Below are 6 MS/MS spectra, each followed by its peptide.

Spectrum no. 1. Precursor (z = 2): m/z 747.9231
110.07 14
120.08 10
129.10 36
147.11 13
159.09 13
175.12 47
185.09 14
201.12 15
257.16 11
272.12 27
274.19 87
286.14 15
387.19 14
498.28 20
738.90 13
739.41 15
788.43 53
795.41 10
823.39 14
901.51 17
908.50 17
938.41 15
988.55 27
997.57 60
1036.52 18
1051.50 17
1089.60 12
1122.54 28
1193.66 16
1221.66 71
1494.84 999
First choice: AGVNRPAELIAEVR 0.90
Share of listed intensity explained: 78%; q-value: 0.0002; Residues whose order the peaks leave open: A1-R5, P6-E8, I10-E12
What each peak is:
  175.12 y1
  274.19 y2
  997.57 y9
  498.28 b5
  795.41 b8
  908.50 b9
  1221.66 b12
  257.16 y2-NH3
  1193.66 a12
  739.41 p-NH3++
  1494.84 p

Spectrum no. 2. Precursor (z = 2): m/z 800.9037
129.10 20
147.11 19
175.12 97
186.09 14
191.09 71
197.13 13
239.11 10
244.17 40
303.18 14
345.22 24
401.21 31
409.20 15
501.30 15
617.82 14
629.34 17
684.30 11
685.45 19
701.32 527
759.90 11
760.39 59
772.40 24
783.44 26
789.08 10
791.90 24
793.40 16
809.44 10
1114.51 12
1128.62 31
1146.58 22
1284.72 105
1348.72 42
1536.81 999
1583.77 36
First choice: HDRPFLLSM[Oxidation]ANAGR 0.90
Share of listed intensity explained: 14%; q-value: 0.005; Residues whose order the peaks leave open: H1-D2, P4-N11, A12-G13
What each peak is:
  175.12 y1
  303.18 y3
  1348.72 y12
  409.20 b3
  1128.62 y11-CH4SO
  1284.72 y12-CH4SO
  791.90 p-H2O++

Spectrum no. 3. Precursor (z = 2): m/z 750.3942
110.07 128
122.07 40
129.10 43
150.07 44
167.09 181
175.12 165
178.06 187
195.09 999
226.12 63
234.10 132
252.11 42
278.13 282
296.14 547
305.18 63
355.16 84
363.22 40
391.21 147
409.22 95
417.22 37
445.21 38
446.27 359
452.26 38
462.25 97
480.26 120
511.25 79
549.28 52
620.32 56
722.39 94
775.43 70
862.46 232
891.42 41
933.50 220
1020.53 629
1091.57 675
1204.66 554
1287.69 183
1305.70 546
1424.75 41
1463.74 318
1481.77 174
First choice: GHTLASASTLDASIR 0.99
Share of listed intensity explained: 81%; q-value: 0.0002; Residues whose order the peaks leave open: G1-H2, T9-D11, A12-I14
What each peak is:
  175.12 y1
  446.27 y4
  775.43 y7
  862.46 y8
  933.50 y9
  1020.53 y10
  1091.57 y11
  1204.66 y12
  1305.70 y13
  195.09 b2
  296.14 b3
  409.22 b4
  480.26 b5
  1287.69 y13-H2O
  1424.75 y14-H2O
  278.13 b3-H2O
  391.21 b4-H2O
  462.25 b5-H2O
  549.28 b6-H2O
  620.32 b7-H2O
  167.09 a2
  452.26 a5
  110.07 imm(H)

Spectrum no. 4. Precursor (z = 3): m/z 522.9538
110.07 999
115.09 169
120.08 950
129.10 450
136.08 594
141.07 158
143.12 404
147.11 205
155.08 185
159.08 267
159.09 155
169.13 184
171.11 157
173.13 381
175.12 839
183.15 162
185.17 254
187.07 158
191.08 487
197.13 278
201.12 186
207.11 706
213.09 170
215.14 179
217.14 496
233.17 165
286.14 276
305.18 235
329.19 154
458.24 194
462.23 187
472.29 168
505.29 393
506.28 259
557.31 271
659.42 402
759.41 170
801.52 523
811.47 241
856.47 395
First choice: AVGAELGLPDEIVQR 0.90
Share of listed intensity explained: 15%; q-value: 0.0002; Residues whose order the peaks leave open: A1-V2, G3-L8, D10-Q14
What each peak is:
  175.12 y1
  759.41 y6
  856.47 y7
  171.11 b2
  143.12 a2

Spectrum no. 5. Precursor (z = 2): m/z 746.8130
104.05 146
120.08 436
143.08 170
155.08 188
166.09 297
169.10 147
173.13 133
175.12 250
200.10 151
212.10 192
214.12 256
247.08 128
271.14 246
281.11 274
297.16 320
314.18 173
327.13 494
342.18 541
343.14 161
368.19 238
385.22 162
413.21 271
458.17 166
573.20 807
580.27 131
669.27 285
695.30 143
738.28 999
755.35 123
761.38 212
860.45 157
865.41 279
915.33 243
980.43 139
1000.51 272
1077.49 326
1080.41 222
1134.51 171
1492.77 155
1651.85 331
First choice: AAAAGAPGGMPGGDMDF 0.90
Share of listed intensity explained: 63%; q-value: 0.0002; Residues whose order the peaks leave open: A4-G5, P7-M10, P11-M15
What each peak is:
  166.09 y1
  281.11 y2
  738.28 y7
  1080.41 y11
  143.08 b2
  214.12 b3
  342.18 b5
  413.21 b6
  755.35 b10
  314.18 a5
  385.22 a6
  200.10 internal AAG
  212.10 internal PGG
  271.14 internal AAAG
  297.16 internal AGAP
  327.13 internal PGGD
  343.14 internal PGGM
  458.17 internal PGGDM
  573.20 internal PGGDMD
  104.05 imm(M)
  120.08 imm(F)

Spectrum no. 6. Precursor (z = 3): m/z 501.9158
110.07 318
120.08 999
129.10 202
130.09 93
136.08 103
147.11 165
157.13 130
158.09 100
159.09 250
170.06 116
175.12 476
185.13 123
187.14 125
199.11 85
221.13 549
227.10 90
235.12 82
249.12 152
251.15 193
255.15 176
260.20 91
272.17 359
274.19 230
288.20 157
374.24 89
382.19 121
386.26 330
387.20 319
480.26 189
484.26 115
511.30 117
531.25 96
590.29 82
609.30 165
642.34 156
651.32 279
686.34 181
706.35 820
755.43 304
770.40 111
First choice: LHATNNFPEFTGR 0.99
Share of listed intensity explained: 50%; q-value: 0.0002; Residues whose order the peaks leave open: L1-H2, A3-N6, F10-G12
What each peak is:
  175.12 y1
  480.26 y4
  609.30 y5
  706.35 y6
  251.15 b2
  651.32 b6
  158.09 y1-NH3
  199.11 internal PE-CO
  221.13 internal FT-CO
  227.10 internal PE
  249.12 internal FT
  110.07 imm(H)
  120.08 imm(F)

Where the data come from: The sample was prepared from Streptomyces rimosus subsp. rimosus. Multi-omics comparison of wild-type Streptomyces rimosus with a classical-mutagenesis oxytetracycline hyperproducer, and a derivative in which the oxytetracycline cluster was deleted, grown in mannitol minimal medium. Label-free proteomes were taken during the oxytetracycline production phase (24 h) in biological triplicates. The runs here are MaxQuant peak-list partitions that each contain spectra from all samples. enzyme=trypsin. Instrument: Q Exactive HF. The software merged each recognised isotope cluster into one peak at charge 1.